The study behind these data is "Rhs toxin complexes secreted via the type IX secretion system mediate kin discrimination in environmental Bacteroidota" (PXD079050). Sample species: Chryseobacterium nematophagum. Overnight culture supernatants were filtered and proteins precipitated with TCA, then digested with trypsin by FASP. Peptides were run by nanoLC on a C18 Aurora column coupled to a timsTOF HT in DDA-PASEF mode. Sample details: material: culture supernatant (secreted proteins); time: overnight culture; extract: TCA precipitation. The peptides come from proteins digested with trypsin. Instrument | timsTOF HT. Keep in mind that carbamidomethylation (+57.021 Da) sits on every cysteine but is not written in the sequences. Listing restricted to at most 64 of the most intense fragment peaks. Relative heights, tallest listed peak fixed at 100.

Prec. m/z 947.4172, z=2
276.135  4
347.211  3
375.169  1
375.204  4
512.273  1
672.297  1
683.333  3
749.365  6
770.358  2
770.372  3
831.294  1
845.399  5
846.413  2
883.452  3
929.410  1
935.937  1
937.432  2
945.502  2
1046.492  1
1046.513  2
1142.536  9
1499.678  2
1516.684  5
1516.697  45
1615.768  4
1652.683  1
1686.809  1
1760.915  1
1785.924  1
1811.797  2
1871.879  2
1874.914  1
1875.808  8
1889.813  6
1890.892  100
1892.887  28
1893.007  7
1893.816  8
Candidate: QLM[Oxidation]DNDDYLSGNYTTK
Assignment confidence: very likely
Other possibilities: nothing close
Mods: oxidation on M3
Elemental formula: C79H120N20O32S
Monoisotopic mass: 1892.8098 Da
Error: +5.3 ppm
Explained intensity: 8%
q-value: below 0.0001
Species: Chryseobacterium nematophagum
Precursor neutral mass: 1892.820 Da
Stretches of unproven order: Q1-L2, M3-D7, G11-N12, Y13-K16
Peak annotations:
m/z 512.273: y4
m/z 683.333: y6
m/z 770.372: y7
m/z 831.294: b7-17
m/z 883.452: y8
m/z 1046.513: y9
m/z 1652.683: y14
m/z 1893.816: p
Probably co-isolated: GFAVPNYPAEPKNDDEK/2 at m/z 945.95, with b3 276.135, b4 375.204, b7 749.365, y7 845.399, b8 846.413, b10 1046.492, y10 1142.536, y13 1516.697, y14 1615.768, y15 1686.809